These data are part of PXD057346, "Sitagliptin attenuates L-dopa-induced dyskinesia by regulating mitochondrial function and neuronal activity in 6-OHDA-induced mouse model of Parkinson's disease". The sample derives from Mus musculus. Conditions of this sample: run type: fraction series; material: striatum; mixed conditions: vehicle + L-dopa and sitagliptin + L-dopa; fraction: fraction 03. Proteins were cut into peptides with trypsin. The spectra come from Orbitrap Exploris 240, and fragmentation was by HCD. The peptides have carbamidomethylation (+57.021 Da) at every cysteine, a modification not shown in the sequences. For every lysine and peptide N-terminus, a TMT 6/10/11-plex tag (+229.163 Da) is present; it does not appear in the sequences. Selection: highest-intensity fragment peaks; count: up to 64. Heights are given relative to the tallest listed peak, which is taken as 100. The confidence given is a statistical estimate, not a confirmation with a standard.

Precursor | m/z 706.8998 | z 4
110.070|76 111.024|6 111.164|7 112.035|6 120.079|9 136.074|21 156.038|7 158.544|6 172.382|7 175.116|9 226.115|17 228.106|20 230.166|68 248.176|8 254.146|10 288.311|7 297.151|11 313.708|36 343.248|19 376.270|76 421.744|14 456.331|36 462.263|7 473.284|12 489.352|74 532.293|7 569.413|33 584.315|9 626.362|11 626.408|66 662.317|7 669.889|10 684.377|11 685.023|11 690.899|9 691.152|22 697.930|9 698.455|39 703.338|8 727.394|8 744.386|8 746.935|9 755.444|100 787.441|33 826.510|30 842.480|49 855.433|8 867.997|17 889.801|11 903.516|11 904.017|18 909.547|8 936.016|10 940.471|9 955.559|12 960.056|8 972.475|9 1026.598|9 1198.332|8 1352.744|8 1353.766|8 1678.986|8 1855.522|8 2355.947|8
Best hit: LILEQM(+15.99)QKDPQALSEHLK (almost certain, 99%)
Formula: C117[13C]12H217N28[15N]3O36S; Precursor error: -15.4 ppm; Source protein: Stress-induced-phosphoprotein 1 (Stip1, Q60864); Observed mass: 2823.570 Da; Order not fixed by the main ion series: M6-D9, P10-Q11
Assignments:
110.070  Imm-H
226.115  int(PQ)
230.166  tag ion
297.151  int(PQA)
313.708  y3^2
343.248  b1
376.270  y1
421.744  y5^2
456.331  b2
473.284  int(KD)
489.352  y2
569.413  b3
626.362  y9^2
626.408  y3
690.899  precursor-CH4SO^4
691.152  precursor-CH4SO^4 isotope
698.455  b4
755.444  y4
787.441  b9^2
826.510  b5
842.480  y5
909.547  b6-CH4SO
955.559  y6
1026.598  y7